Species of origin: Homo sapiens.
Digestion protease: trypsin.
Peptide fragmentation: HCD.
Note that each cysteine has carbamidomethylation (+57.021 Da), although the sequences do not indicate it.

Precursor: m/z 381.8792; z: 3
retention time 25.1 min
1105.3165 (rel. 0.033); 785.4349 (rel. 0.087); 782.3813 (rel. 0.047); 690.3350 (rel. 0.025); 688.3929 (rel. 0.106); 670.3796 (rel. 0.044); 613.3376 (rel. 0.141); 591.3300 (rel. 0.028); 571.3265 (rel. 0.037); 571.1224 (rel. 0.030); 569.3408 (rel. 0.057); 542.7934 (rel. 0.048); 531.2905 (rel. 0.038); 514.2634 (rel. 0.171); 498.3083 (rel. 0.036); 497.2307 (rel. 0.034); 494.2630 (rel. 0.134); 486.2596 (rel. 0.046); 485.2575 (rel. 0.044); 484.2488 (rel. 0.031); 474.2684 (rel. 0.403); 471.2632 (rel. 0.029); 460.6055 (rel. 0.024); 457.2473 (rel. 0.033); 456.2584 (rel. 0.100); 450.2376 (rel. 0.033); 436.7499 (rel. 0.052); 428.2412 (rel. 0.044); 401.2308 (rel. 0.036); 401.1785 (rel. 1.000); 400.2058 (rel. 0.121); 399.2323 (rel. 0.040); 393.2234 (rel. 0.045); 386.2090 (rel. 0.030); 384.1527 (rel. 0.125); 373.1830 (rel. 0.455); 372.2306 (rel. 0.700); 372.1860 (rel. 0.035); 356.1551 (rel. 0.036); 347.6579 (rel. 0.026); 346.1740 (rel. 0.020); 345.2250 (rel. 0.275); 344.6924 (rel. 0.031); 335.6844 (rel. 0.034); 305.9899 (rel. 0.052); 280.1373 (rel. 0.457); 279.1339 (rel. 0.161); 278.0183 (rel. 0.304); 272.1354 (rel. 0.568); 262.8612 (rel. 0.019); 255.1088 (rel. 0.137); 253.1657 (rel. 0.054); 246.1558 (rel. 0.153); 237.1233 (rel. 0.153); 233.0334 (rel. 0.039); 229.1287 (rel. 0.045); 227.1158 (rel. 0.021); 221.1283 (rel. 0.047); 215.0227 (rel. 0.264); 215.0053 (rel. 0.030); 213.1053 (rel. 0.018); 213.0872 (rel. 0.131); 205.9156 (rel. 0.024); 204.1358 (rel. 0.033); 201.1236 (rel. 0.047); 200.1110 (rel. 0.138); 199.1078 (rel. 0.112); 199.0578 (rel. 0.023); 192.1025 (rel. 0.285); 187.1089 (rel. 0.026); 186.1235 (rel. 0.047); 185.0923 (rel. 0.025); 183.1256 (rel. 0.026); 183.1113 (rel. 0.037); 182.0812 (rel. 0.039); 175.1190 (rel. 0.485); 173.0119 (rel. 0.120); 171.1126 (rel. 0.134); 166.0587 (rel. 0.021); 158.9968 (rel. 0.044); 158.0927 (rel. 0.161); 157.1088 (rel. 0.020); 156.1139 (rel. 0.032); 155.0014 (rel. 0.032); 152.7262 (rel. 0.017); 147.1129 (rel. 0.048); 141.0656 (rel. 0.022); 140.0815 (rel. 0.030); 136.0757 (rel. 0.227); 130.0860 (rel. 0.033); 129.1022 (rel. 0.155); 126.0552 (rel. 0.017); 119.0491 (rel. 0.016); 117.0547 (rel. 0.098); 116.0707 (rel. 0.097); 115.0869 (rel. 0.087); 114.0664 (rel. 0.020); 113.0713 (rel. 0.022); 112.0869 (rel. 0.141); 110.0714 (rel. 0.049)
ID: RDEIREVAR (0.99)
Modified residues: none
Molecular formula: C46H82N18O16
Bonds covered: 8 of 8
Protein match: 5-hydroxytryptamine receptor 3A (HTR3A, P46098)
Position in protein: 432-440
Neutral mass: 1142.616 Da
Residues whose order the peaks leave open: none
Matched peaks:
y1 175.12
y2 246.16
y3 345.23
y4 474.27
y6++ 372.23
y7++ 436.75
y8++ 494.26
b2 272.14
b3 401.18
b4 514.26
b5++ 335.68
b6++ 400.21
b8++ 485.26
y1-H2O 157.11
y1-NH3 158.09
y2-NH3 229.13
y4-H2O 456.26
y4-NH3 457.25
y5-NH3 613.34
y7-NH3++ 428.24
b2-NH3 255.11
b3-NH3 384.15
b4-NH3 497.23
b6-NH3 782.38
a3 373.18
internal VA 171.11
internal EIR 399.23
imm R-NH3 112.09